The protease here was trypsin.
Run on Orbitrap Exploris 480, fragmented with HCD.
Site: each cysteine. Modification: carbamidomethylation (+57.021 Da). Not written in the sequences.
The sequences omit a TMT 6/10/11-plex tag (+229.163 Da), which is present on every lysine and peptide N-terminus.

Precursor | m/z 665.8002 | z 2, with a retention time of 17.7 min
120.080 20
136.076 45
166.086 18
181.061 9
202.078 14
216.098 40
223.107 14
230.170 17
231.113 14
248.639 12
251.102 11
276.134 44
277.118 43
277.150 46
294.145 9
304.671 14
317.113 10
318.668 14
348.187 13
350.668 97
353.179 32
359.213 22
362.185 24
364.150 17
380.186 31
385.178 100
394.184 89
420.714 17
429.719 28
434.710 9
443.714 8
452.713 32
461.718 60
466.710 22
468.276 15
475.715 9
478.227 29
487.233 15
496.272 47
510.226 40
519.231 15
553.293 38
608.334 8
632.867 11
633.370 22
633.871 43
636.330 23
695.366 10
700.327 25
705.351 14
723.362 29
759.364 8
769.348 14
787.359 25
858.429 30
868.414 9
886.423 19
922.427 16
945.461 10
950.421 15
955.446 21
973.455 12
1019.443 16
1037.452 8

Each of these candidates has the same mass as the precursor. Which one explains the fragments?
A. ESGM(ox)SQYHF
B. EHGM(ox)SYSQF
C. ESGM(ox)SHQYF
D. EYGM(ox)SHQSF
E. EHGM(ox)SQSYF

B
Per candidate, the matched b and y ions number 2 for A, 13 for B, 2 for C, 4 for D and 8 for E.

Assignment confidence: 99%
Annotated peaks: Imm-F 120.080; Imm-Y 136.076; y(1) 166.086; internal-SQ 216.098; internal-SY-CO 223.107; intact tag 230.170; internal-SY 251.102; y(2)-H2O 276.134; y(2)-NH3 277.118; y(2) 294.145; b(4)++ 350.668; b(1) 359.213; y(3)-NH3 364.150; b(5)-H2O++ 385.178; b(5)++ 394.184; b(6)-H2O++ 466.710; a(2) 468.276; b(6)++ 475.715; b(2) 496.272; b(7)-H2O++ 510.226; b(7)++ 519.231; b(3) 553.293; b(4)-CH4SO 636.330; b(4) 700.327; b(5)-CH4SO 723.362; a(5) 759.364; b(5)-H2O 769.348; b(5) 787.359; b(6)-CH4SO 886.423; a(6) 922.427; b(6) 950.421; b(7)-CH4SO 973.455; b(7)-H2O 1019.443; b(7) 1037.452